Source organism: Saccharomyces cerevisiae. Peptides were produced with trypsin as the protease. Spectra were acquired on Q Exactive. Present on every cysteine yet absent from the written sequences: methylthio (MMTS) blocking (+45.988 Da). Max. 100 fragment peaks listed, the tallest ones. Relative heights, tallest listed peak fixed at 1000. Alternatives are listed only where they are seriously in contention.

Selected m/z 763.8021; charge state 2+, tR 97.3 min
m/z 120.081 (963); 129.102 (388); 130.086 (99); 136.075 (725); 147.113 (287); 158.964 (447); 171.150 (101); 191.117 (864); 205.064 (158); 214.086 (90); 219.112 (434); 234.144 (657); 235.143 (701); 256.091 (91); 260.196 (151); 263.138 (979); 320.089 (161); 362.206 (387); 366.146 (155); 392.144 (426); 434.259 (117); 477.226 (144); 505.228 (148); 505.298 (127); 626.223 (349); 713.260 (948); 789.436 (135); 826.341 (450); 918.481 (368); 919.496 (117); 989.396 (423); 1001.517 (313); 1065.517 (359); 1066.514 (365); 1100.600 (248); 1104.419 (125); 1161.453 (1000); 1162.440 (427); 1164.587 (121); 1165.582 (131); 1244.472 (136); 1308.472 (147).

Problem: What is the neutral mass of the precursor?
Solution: 1525.590 Da, the result of (m/z minus 1.00728) times 2.

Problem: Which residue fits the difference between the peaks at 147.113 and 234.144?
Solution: Gap of 87.031 observed, consistent with residue mass 87.032 for serine (S).

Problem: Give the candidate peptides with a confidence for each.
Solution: AFM[Oxidation]GDYLSCNESK
Confidence: confident, 99%
Competing matches: n/a

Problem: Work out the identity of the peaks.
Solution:
m/z 147.11: y1
m/z 234.14: y2
m/z 477.23: y4
m/z 626.22: y5
m/z 713.26: y6
m/z 826.34: y7
m/z 989.40: y8
m/z 1104.42: y9
m/z 1161.45: y10
m/z 1308.47: y11
m/z 219.11: b2
m/z 366.15: b3
m/z 129.10: y1-H2O
m/z 130.09: y1-NH3
m/z 191.12: a2
m/z 205.06: int. M[Oxidation]G
m/z 320.09: int. M[Oxidation]GD
m/z 120.08: imm F
m/z 136.08: imm Y

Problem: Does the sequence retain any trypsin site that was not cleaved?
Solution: Count: 0.